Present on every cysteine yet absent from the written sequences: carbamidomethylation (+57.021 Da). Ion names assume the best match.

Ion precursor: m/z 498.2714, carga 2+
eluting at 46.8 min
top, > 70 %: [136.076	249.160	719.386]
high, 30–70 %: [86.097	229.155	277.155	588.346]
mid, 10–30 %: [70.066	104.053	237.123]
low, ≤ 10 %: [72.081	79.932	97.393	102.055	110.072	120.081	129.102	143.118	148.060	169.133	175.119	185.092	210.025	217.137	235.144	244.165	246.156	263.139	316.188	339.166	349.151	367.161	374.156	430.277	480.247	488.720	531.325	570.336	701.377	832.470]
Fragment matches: 175.119 -> y1, 246.156 -> y2, 430.277 -> y4, 531.325 -> y5, 588.346 -> y6, 719.386 -> y7, 832.470 -> y8, 277.155 -> b2, 570.336 -> y6-H2O, 701.377 -> y7-H2O, 249.160 -> a2, 86.097 -> L/I immonium, 104.053 -> M immonium, 136.076 -> Y immonium
ID: YLMGTAIAR (confidence 0.99)
PTMs: none | Matched intensity: 71% | Backbone bonds with an ion: 7 of 8 | Organism: Porites lobata | Stretches of unproven order: A6-I7

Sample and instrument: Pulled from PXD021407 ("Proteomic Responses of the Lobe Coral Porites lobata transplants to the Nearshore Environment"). Organism(s): Porites lobata. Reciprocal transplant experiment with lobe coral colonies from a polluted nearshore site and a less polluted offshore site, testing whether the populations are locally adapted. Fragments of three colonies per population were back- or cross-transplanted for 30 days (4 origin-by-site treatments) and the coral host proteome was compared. Sample details: material: coral fragment; extract: host S9 post-mitochondrial protein fraction, tryptic digest. Digestion protease: trypsin. The measurements used Q Exactive as the mass spectrometer and HCD for fragmentation.